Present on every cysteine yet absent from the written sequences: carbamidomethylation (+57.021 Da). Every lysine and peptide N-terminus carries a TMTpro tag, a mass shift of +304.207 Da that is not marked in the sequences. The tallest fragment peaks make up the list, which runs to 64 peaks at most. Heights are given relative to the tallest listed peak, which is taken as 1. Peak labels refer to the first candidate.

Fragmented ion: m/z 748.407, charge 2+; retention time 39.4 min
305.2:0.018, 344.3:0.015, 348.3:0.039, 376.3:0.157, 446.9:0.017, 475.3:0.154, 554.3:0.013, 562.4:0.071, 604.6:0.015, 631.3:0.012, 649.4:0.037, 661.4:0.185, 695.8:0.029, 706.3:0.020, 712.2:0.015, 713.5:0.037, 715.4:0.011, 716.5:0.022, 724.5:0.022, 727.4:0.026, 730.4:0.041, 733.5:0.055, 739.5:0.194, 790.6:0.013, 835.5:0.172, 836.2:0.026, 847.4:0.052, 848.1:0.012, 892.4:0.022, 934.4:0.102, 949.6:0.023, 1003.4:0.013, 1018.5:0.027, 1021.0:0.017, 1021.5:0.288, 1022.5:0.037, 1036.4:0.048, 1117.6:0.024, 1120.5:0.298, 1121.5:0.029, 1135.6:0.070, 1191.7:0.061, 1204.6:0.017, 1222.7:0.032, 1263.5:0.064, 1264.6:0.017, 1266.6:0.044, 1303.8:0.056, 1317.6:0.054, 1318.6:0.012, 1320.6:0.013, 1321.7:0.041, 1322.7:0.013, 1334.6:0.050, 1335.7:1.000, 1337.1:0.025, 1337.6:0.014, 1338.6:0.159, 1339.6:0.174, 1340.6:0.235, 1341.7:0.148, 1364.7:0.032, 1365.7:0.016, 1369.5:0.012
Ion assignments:
1120.5: y(12)
1021.5: y(11)
739.5: parent-H2O++
661.4: y(7)
835.5: b(6)
376.3: b(1)
475.3: b(2)
934.4: y(10)
562.4: b(3)
1135.6: b(10)
1303.8: b(12)-H2O
847.4: y(9)
1036.4: b(9)
1321.7: b(12)
348.3: a(1)
1022.5: y(11) 13C
649.4: b(4)
1222.7: b(11)
1121.5: y(12) 13C
1018.5: b(9)-H2O
1117.6: b(10)-H2O
949.6: b(8)
892.4: b(7)
706.3: b(5)
1204.6: b(11)-H2O
1322.7: b(12) 13C
Best match: AVSSGEGGSVSVR
Chance of being right: 0.99
Alternatives: none in contention
Modifications: only the fixed ones
Elemental formula: C55[13C]7H107N17[15N]2O23
Calculated mass: 1494.7963 Da
Matched intensity: 46%
Backbone bonds with an ion: 12 of 12
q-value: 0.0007
Protein match: G protein-regulated inducer of neurite outgrowth 1 (Gprin1, Q3UNH4)
Precursor neutral mass: 1494.799 Da
Order taken from the database: none

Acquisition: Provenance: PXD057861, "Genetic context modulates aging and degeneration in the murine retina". The sample analysed here came from Mus musculus. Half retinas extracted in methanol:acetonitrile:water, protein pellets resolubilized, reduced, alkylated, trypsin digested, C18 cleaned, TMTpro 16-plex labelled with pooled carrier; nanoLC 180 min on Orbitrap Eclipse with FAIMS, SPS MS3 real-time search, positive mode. The sample: material: retina; mixed conditions: nine mouse strains at 4, 12 and 18 months, both sexes, plus pooled carrier channel. The peptides come from proteins digested with trypsin. Fragmentation was carried out by CID, with Orbitrap Eclipse as the instrument. Fragment tolerance: 0.5 m/z.